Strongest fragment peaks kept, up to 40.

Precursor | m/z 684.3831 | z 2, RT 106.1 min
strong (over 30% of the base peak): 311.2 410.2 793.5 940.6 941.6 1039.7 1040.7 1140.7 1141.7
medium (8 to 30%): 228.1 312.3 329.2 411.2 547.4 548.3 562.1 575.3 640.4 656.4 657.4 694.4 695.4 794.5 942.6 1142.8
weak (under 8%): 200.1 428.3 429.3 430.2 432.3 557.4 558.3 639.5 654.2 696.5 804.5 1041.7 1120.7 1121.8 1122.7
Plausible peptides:
#1 NLTVFVFDAITK (prob. 0.99)
Calculated monoisotopic mass: 1366.7497 Da
Precursor error: +1.5 ppm
Matched intensity: 75%
Backbone bonds with an ion: 8 of 11
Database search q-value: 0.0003
Taxon: Mesomycoplasma hyopneumoniae
Residues the ladder does not order: N1-L2, A9-I10, T11-K12
Fragment ions: 200.1: a2; 228.1: b2; 311.2: b3-H2O; 329.2: b3; 410.2: b4-H2O; 428.3: b4; 432.3: y4; 547.4: y5; 557.4: b5-H2O; 558.3: b5-NH3; 562.1: y10-H2O 2+; 575.3: b5; 656.4: b6-H2O; 694.4: y6; 695.4: y6 iso1; 793.5: y7; 794.5: y7 iso1; 804.5: b7-NH3; 940.6: y8; 941.6: y8 iso1; 1039.7: y9; 1120.7: b10; 1122.7: y10-H2O; 1140.7: y10

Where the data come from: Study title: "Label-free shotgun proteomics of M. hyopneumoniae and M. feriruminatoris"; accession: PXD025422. Organisms in this study: Mesomycoplasma hyopneumoniae 232 and Mycoplasma feriruminatoris. The sample: strain: 232; material: cells; medium: Hayflick medium without glucose with 0.5% sodium pyruvate; time: 48 h growth. The sample was digested using trypsin. The instrument in this experiment was LTQ Orbitrap Velos; ions were fragmented by CID. Fragments were measured at unit resolution, so match them within 0.5 m/z.